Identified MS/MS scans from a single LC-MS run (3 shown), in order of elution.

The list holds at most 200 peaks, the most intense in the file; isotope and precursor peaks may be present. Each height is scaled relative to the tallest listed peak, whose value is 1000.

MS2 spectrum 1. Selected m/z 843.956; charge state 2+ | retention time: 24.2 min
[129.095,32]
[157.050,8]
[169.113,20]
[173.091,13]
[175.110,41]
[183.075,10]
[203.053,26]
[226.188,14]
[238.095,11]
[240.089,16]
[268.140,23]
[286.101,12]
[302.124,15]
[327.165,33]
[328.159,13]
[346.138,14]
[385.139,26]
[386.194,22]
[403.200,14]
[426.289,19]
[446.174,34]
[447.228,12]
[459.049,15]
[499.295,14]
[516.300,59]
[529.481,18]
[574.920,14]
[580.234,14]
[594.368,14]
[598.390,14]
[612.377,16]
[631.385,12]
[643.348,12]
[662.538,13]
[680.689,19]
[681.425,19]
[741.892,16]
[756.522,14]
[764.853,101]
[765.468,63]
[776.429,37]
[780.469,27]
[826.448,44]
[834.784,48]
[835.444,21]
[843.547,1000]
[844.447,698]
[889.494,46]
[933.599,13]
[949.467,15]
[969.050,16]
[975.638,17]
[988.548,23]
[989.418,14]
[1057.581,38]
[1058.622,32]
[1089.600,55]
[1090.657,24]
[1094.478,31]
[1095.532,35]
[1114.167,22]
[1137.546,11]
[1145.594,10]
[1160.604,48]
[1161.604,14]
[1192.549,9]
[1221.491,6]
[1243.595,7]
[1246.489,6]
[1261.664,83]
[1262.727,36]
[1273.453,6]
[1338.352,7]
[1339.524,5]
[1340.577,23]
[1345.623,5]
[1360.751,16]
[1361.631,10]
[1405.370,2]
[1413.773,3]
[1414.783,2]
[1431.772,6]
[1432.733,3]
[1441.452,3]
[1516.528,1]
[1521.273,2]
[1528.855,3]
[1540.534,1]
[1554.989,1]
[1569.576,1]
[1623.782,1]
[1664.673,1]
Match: ASPAVTATVLSQEKER
Probability: 0.99
Matched intensity: 10%
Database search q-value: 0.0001
From protein: Nuclear receptor co-repressor 2 (Ncor2, D3Z2J5)
Assignments:
y7: 889.494
y8: 988.548
y9: 1089.600
y10: 1160.604
y11: 1261.664
y12: 1360.751
y13: 1431.772
y14: 1528.855
b4: 327.165
y13-H2O: 1413.773
p-NH3++: 835.444
y10 M+1: 1161.604
y13-H2O M+1: 1414.783

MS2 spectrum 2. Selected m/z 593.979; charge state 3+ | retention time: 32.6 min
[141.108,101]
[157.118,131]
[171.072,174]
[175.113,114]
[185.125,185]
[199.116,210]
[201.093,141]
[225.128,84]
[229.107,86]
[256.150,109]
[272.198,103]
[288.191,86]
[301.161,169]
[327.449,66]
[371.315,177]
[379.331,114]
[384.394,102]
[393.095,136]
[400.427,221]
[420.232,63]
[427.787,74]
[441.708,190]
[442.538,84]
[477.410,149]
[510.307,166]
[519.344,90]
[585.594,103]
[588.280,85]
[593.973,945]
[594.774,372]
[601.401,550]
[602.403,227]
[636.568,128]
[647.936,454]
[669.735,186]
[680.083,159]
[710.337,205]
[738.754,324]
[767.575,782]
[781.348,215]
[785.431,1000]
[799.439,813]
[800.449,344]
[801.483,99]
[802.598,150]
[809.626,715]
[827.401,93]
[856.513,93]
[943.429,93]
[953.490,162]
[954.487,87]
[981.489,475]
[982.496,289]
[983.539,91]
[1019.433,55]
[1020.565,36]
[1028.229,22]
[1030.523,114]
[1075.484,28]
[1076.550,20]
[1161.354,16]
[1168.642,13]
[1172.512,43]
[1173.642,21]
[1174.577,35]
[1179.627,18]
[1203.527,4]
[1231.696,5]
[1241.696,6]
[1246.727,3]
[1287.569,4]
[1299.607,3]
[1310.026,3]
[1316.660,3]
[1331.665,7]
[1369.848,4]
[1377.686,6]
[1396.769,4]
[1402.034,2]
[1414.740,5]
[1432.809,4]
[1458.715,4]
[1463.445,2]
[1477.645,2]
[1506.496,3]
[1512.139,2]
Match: VEDSRTPPVPTPSEIR
Probability: 0.90
Matched intensity: 30%
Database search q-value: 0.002
From protein: Nucleolar protein 1 (Nop2, E9QN31)
Assignments:
y1: 175.113
y2: 288.191
y5++: 301.161
y7: 799.439
b2: 229.107
b8++: 441.708
b9: 981.489
b11: 1179.627
a9: 953.490
p-NH3+++: 588.280
p+++: 593.973
y7 M+1: 800.449
a9 M+1: 954.487
b9 M+1: 982.496

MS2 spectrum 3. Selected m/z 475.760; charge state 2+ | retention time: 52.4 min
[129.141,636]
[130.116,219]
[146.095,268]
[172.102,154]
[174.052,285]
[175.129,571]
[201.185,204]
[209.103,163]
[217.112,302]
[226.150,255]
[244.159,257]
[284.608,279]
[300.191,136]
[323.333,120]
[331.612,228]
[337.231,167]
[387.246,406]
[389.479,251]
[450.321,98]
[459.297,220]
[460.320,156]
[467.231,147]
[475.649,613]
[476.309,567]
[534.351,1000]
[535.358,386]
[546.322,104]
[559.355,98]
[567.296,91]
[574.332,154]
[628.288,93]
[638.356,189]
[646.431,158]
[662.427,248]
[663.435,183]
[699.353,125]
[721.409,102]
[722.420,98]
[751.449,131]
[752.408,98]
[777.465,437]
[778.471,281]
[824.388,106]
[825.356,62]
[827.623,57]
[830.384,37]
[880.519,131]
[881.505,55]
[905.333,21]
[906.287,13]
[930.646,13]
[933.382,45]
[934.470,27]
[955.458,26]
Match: [Acetyl]-MDKFVIR
Probability: 0.98
Matched intensity: 26%
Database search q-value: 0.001
From protein: Transcription elongation factor A N-terminal and central domain-containing protein 2 (Tceanc2, Q8R2M0)
Assignments:
y4: 534.351
y5: 662.427
y6: 777.465
b1: 174.052
p-NH3++: 467.231
y4 M+1: 535.358
y5 M+1: 663.435
y6 M+1: 778.471

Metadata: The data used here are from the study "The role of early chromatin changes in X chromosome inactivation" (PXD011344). The sample was taken from Mus musculus. Nuclear extracts, anti-FLAG M2 magnetic bead IP, on-bead trypsin/LysC digestion, C18 StageTip desalting; nano-LC on 50 cm C18 column, 100 min gradient, Orbitrap Fusion with HCD fragmentation and ion trap MS2; label-free quantification. Sample conditions: strain: TX1072 female embryonic stem cell line or derived clone; material: embryonic stem cell nuclear extract; extract: anti-FLAG immunoprecipitation, on-bead digest. Proteins were proteolysed with trypsin. How were the spectra acquired? On Orbitrap Fusion, using HCD.